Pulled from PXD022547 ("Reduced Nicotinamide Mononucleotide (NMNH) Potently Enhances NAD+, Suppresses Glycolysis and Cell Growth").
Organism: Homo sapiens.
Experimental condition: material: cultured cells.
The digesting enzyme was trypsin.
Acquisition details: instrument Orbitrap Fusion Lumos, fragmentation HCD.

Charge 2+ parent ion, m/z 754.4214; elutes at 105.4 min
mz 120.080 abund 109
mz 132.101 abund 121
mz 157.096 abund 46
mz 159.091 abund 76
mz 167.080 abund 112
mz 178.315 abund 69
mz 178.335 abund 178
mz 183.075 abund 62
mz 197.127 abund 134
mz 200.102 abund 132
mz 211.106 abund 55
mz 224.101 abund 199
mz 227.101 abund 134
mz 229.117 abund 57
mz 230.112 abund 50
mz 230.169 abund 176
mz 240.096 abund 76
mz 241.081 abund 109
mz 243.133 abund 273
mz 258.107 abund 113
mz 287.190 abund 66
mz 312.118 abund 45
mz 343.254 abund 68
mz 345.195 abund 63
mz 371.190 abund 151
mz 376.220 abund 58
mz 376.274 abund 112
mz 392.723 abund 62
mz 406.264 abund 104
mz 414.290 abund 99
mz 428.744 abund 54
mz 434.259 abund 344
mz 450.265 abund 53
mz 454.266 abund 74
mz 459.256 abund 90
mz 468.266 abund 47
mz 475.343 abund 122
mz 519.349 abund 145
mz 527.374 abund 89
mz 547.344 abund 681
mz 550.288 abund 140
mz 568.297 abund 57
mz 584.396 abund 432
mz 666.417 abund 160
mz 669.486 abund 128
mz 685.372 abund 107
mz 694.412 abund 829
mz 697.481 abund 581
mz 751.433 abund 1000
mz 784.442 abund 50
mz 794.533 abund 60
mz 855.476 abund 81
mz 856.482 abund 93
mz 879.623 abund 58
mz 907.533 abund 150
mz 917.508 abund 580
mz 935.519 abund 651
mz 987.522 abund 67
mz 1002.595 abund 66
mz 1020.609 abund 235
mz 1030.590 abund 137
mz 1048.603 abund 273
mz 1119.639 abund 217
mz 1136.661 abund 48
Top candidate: (+229.16)-GFLFGPSLAQEL 0.99
Molecular formula: C69[13C]4H111N14[15N]O19
Calculated monoisotopic mass: 1506.8285 Da
Matched intensity: 60%
Protein's organism: Homo sapiens
Peptide ends: one end was not made by the enzyme
Marked peaks: y1+ at 132.101; b1+ at 287.190; b2+ at 434.259; b3+ at 547.344; b4+ at 694.412; b5+ at 751.433; b7+ at 935.519; b8+ at 1048.603; b9+ at 1119.639; y2-H2O+ at 243.133; y3-H2O+ at 371.190; b7-H2O+ at 917.508; b8-H2O+ at 1030.590; a2+ at 406.264; a3+ at 519.349; a4+ at 666.417; a8+ at 1020.609; internal AQ at 200.102; internal QE-CO at 230.112; internal QE-H2O at 240.096; internal QE at 258.107; imm. F at 120.080; whole tag at 230.169